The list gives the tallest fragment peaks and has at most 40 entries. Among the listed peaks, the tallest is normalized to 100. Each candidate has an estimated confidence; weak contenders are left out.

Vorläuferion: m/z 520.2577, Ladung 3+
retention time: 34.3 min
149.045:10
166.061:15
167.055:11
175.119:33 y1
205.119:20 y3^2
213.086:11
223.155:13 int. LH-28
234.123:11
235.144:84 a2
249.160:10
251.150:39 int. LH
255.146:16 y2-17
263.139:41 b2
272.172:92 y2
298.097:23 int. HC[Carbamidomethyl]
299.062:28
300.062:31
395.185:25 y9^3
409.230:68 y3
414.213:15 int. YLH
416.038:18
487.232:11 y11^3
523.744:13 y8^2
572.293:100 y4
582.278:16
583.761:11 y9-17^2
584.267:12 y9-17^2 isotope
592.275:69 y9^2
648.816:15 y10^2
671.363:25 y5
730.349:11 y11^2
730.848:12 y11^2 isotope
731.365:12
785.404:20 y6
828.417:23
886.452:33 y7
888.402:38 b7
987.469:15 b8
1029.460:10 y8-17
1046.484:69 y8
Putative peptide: VYLHC[Carbamidomethyl]TNVYHPR, firm, 99%
Mods: carbamidomethylation on C5 | Precursor error: +0.1 ppm | Matched intensity: 83% | Cleavages seen: 11 of 11

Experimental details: In terms of species, the sample is from Mus musculus. Sample conditions: genotype: wild type; material: platelet releasate; treatment: thrombin 0.5 U/ml; time: 5 min; sex: male. Proteolytic enzyme: trypsin. The fragmentation method was HCD, and the measurements were made on Q Exactive HF.